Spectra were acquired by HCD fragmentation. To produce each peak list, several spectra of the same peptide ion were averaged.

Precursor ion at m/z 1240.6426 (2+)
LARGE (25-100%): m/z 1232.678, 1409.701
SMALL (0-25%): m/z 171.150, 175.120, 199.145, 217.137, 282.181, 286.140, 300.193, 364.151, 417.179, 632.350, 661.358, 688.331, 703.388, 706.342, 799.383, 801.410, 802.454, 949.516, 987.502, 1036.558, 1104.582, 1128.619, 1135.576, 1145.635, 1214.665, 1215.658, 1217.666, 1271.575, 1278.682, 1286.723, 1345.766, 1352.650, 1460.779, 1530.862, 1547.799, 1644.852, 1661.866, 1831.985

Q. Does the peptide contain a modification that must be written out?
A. None to report.

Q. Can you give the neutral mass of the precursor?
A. 2479.271 Da, where the mass equals 2 times (m/z − 1.00728).

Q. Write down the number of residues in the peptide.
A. 23 residues in total.

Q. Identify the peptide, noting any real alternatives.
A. VVTFDSGINSDIPVSFVATNNRK (0.99)

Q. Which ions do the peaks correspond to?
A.
ion	m/z
y11	1232.678
y12	1345.766
y6	703.388
y15	1661.866
y9	1036.558
int. TFD	364.151
y5	632.350
y7	802.454
b8-H2O	801.410
y11-NH3	1215.658
b2	199.145
y13	1460.779
b3-H2O	282.181
b7	706.342
a2	171.150
y8	949.516
b3	300.193
y15-NH3	1644.852
b7-H2O	688.331
y11-H2O	1214.665
y17	1831.985

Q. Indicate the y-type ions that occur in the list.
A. y5, y6, y7, y8, y9, y11, y12, y13, y15 and y17.